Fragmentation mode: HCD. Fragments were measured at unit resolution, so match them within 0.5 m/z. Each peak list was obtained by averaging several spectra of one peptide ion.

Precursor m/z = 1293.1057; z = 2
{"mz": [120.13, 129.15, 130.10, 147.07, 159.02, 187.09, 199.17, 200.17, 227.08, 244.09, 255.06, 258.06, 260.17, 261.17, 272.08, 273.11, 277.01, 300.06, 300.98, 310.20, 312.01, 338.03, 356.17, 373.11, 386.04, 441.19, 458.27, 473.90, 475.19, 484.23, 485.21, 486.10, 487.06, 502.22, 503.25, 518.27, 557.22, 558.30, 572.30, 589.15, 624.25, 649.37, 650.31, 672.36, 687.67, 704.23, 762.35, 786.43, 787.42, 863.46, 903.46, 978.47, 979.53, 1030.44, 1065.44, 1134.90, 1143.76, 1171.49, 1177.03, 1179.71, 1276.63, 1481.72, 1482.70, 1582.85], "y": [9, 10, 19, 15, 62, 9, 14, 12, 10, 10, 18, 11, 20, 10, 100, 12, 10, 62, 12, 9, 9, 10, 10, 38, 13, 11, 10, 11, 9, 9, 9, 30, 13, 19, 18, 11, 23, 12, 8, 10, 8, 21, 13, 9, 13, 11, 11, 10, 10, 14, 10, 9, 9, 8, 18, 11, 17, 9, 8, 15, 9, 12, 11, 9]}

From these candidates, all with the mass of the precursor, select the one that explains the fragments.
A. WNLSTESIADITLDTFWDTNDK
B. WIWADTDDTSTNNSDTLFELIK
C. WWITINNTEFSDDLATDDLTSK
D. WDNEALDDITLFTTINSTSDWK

The answer is B. Looking at matched b and y ions, we get 2 for A, 17 for B, 3 for C and 2 for D.

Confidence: 99%
Peak annotations:
- 272.08: a2+
- 300.06: b2+
- 373.11: y3+
- 486.10: b3+
- 557.22: b4+
- 649.37: y5+
- 260.17: y2+
- 502.22: y4+
- 130.10: y1-NH3+
- 1065.44: y9+
- 1143.76: y20++
- 147.07: y1+
- 1179.71: y10+
- 863.46: y7+
- 487.06: b3+ iso1
- 1481.72: y13+
- 1482.70: y13+ iso1
- 762.35: y6+
- 356.17: y3-NH3+
- 458.27: a3+
- 1582.85: y14+
- 485.21: y4-NH3+
- 672.36: b5+
- 978.47: y8+
- 484.23: y4-H2O+
- 120.13: F immonium